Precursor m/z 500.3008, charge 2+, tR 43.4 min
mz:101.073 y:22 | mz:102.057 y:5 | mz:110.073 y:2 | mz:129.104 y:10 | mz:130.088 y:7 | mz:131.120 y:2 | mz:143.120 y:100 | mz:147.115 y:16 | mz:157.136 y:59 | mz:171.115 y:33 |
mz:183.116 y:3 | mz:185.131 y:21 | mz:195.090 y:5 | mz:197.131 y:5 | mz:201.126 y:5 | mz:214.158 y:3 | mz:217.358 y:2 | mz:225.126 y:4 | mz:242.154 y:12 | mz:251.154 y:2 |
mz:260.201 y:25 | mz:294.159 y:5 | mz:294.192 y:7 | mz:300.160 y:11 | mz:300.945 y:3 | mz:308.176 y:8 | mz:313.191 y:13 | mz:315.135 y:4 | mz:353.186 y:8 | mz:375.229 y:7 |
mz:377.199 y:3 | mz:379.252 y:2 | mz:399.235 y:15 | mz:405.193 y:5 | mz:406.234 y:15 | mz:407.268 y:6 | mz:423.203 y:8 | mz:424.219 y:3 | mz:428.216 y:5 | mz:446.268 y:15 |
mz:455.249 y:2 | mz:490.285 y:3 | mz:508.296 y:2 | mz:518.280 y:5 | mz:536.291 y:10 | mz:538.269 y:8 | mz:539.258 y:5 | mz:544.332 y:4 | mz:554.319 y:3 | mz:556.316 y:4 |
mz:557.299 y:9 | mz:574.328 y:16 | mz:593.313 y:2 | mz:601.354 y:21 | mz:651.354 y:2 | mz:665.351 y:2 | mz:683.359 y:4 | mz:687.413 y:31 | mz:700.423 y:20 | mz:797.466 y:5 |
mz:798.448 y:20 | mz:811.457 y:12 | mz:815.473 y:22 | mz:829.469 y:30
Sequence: ALQLQADLK [0.99]
Modifications: none | Molecular formula: C44H78N12O14 | Error: +11.0 ppm | Explained intensity: 44% | Measured neutral mass: 998.587 Da | Residues whose order the peaks leave open: A1-L2
Peaks accounted for: 147.115 (y1) | 260.201 (y2) | 375.229 (y3) | 446.268 (y4) | 574.328 (y5) | 687.413 (y6) | 815.473 (y7) | 185.131 (b2) | 313.191 (b3) | 129.104 (y1-H2O) | 130.088 (y1-NH3) | 556.316 (y5-H2O) | 557.299 (y5-NH3) | 797.466 (y7-H2O) | 798.448 (y7-NH3) | 399.235 (y7-H2O++) | 157.136 (a2) | 315.135 (int(QAD)) | 101.073 (immonium Q)
Probably mixed in: GIEVGHIFK [z=2] - 171.115 (b2) | 300.160 (b3) | 407.268 (y3) | 544.332 (y4) | 593.313 (b6) | 601.354 (y5) | 700.423 (y6) | 829.469 (y7)

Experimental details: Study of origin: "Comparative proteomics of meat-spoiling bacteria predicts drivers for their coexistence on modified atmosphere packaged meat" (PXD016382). Experimental condition: material: bacterial cells; medium: meat simulation medium; time: exponential growth phase. Protein cleavage by trypsin. Instrument: Q Exactive HF-X; fragmentation: HCD.